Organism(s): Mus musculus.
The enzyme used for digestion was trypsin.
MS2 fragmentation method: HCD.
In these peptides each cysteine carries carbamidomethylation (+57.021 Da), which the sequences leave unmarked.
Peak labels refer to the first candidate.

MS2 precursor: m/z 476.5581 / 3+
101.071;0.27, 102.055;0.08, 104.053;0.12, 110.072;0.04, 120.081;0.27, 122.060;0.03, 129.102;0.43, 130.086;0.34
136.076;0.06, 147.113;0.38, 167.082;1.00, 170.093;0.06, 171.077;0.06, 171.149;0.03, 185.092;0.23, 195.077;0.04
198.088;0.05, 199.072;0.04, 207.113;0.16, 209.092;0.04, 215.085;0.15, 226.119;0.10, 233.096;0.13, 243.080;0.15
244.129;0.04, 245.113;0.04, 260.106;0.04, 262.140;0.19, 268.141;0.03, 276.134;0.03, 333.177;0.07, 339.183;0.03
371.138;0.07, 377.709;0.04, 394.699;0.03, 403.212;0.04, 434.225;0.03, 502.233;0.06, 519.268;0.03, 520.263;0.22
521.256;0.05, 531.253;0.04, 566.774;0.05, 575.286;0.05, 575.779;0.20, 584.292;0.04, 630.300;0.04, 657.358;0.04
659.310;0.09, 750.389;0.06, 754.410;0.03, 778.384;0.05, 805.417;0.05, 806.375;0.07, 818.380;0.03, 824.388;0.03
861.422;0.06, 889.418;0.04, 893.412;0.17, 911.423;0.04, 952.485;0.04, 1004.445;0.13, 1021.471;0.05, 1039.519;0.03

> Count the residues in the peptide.
It has 12 residues.

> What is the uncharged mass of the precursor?
1426.652 Da, from (m/z − 1.00728) × 3.

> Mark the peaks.
101.07: immonium Q | 102.06: a1+ | 104.05: immonium M | 120.08: immonium F | 129.10: y1-H2O+ | 130.09: y1-NH3+ | 147.11: y1+ | 233.10: a2+ | 243.08: b2-H2O+ | 244.13: y2-H2O+ | 245.11: y2-NH3+ | 262.14: y2+ | 333.18: y3+ | 339.18: y6++ | 371.14: b3-H2O+ | 394.70: y7-NH3++ | 403.21: y7++ | 434.23: y4+ | 519.27: internal SFQR | 520.26: y9++ | 521.26: y5+ | 575.29: y10-H2O++ | 575.78: y10-NH3++ | 584.29: y10++ | 805.42: y7+ | 952.49: y8+ | 1039.52: y9+

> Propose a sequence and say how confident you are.
1) EMQSFQRSTADK (prob. 0.99)

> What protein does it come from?
NPC1-like intracellular cholesterol transporter 1 (Npc1l1, Q6T3U4), residues 599 to 610.

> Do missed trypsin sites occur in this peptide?
The peptide has 1, after R7.